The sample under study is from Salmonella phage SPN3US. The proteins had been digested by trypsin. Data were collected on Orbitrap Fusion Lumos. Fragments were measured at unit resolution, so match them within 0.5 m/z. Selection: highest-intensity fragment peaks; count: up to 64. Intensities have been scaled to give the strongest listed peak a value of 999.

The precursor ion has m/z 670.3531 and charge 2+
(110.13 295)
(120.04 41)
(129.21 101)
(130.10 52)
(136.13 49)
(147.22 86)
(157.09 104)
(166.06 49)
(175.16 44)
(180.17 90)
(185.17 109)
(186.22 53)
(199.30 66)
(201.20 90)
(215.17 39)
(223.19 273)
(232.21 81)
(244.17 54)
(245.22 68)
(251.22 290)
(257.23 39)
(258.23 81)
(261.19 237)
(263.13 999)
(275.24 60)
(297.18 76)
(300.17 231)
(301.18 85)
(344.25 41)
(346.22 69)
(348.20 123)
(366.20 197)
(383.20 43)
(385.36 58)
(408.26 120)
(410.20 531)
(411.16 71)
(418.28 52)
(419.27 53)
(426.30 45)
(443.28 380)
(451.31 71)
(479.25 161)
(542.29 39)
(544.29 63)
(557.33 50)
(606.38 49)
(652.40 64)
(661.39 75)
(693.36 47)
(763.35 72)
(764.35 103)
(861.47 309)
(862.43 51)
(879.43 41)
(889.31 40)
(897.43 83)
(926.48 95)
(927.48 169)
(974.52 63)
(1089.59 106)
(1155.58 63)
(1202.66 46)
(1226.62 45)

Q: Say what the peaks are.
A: y1 (147.22) | y2 (275.24) | y3 (346.22) | y4 (443.28) | y5 (544.29) | y7 (764.35) | y8 (861.47) | y9 (974.52) | y10 (1089.59) | y11 (1202.66) | b2 (251.22) | b3 (366.20) | b4 (479.25) | b8 (897.43) | y1-H2O (129.21) | y2-H2O (257.23) | y2-NH3 (258.23) | y4-NH3 (426.30) | b3-H2O (348.20) | b8-H2O (879.43) | a2 (223.19) | a4 (451.31) | precursor-H2O++ (661.39) | immonium Y (136.13) | y8 isotope (862.43)

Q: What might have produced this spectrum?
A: {"HLDLPGYTPAQK": "99%"}